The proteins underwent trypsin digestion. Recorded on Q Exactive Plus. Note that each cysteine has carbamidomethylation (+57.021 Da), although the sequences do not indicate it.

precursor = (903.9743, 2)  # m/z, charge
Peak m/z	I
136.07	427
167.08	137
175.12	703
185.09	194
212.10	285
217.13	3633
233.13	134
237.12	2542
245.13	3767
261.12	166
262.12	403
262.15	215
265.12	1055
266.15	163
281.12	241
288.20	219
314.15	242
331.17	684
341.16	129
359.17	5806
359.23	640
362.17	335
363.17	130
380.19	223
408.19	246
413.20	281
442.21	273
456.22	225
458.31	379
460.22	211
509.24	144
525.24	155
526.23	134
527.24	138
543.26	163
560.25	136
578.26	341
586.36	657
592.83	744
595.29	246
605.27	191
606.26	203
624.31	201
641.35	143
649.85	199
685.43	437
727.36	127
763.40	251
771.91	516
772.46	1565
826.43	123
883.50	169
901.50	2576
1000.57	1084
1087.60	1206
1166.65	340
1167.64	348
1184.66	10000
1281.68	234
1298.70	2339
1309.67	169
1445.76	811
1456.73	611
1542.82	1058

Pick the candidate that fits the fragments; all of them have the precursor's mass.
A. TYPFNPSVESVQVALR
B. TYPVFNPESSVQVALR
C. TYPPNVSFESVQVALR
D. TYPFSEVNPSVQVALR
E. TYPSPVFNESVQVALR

A. The matched b and y ions number 20 for A, 12 for B, 13 for C, 15 for D and 13 for E.

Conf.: 0.99
Labelled peaks: [(136.07, "imm(Y)"), (167.08, "int. PS-H2O"), (175.12, "y1"), (185.09, "int. PS"), (212.10, "int. NP"), (217.13, "int. PF-CO"), (233.13, "int. YP-CO"), (237.12, "a2"), (245.13, "int. PF"), (261.12, "int. YP"), (262.12, "int. FN"), (265.12, "b2"), (288.20, "y2"), (359.17, "int. PFN"), (359.23, "y3"), (362.17, "b3"), (408.19, "int. YPF"), (413.20, "int. PSVE"), (456.22, "int. PFNP"), (458.31, "y4"), (509.24, "b4"), (543.26, "int. PFNPS"), (586.36, "y5"), (592.83, "y11^2+"), (605.27, "b5-H2O"), (606.26, "b5-NH3"), (641.35, "y12-NH3^2+"), (649.85, "y12^2+"), (685.43, "y6"), (763.40, "y14-NH3^2+"), (771.91, "y14^2+"), (772.46, "y7"), (883.50, "y8-H2O"), (901.50, "y8"), (1000.57, "y9"), (1087.60, "y10"), (1166.65, "y11-H2O"), (1167.64, "y11-NH3"), (1184.66, "y11"), (1281.68, "y12-NH3"), (1298.70, "y12"), (1445.76, "y13"), (1542.82, "y14")]